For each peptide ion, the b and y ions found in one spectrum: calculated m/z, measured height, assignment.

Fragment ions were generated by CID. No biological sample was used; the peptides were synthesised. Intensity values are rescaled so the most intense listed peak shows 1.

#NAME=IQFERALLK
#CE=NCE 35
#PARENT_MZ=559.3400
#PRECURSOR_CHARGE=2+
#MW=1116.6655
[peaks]
242.150 / 0.28 b2
260.197 / 0.17 y2
373.281 / 0.08 y3
389.218 / 0.05 b3
429.745 / 0.08 b7++
438.769 / 0.14 y7++
444.318 / 0.05 y4
486.287 / 0.03 b8++
502.798 / 0.51 y8++
518.261 / 0.05 b4
600.419 / 0.22 y5
674.362 / 0.07 b5
729.462 / 0.17 y6
745.399 / 0.15 b6
858.483 / 0.78 b7
876.530 / 1.00 y7
971.567 / 0.78 b8
1004.589 / 0.05 y8

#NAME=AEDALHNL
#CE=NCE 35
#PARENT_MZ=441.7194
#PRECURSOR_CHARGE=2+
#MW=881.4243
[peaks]
201.087 / 0.41 b2
246.145 / 0.04 y2
316.114 / 0.14 b3
341.680 / 0.02 y6++
376.172 / 0.04 b7++
383.204 / 0.17 y3
387.151 / 0.11 b4
406.201 / 0.11 y7++
496.288 / 0.21 y4
500.235 / 0.08 b5
567.325 / 0.17 y5
637.294 / 0.06 b6
682.352 / 1.00 y6
751.337 / 0.05 b7
811.394 / 0.01 y7

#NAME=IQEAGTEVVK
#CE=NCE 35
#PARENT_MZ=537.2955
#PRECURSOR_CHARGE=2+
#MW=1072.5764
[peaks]
242.150 / 0.33 b2
246.181 / 0.01 y2
345.250 / 0.01 y3
371.193 / 0.11 b3
442.230 / 0.07 b4
474.292 / 0.02 y4
480.753 / 0.15 y9++
575.340 / 0.02 y5
632.361 / 0.18 y6
703.398 / 0.26 y7
832.441 / 1.00 y8
927.478 / 0.04 b9
960.500 / 0.02 y9